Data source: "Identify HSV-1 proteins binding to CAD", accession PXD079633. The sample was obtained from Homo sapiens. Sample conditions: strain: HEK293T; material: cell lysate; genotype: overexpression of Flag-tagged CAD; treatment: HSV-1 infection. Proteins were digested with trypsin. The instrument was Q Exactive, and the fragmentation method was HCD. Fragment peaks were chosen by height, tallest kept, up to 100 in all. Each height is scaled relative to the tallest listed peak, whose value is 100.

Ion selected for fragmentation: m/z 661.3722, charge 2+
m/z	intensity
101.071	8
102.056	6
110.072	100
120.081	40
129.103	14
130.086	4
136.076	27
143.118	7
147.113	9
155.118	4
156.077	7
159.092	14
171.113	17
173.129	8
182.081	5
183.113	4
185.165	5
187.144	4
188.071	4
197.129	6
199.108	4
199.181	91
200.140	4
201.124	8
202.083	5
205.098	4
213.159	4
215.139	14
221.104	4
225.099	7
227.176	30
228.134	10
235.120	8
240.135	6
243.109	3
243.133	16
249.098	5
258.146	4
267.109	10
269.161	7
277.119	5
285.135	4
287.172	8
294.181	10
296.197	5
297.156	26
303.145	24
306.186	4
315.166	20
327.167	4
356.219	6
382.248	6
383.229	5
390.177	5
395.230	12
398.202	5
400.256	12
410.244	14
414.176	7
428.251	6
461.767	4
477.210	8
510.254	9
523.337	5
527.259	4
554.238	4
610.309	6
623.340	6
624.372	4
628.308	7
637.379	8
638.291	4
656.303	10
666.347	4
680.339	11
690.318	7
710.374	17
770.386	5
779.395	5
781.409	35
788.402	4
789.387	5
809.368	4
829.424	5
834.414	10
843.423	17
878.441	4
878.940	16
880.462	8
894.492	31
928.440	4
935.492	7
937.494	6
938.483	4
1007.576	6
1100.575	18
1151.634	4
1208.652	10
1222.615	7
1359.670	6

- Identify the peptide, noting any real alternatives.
  IGGSILASLDTFK
Confidence: firm

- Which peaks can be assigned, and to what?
  147.113 = y1, 294.181 = y2, 395.230 = y3, 510.254 = y4, 623.340 = y5, 710.374 = y6, 781.409 = y7, 894.492 = y8, 1007.576 = y9, 1151.634 = y11, 1208.652 = y12, 171.113 = b2, 228.134 = b3, 315.166 = b4, 428.251 = b5, 129.103 = y1-H2O, 130.086 = y1-NH3, 297.156 = b4-H2O, 410.244 = b5-H2O, 143.118 = a2, 200.140 = a3, 287.172 = a4, 400.256 = a5, 202.083 = internal-GGS, 240.135 = internal-GSI-H2O, 258.146 = internal-GSI, 120.081 = immonium F

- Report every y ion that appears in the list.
  y1, y2, y3, y4, y5, y6, y7, y8, y9, y11 and y12.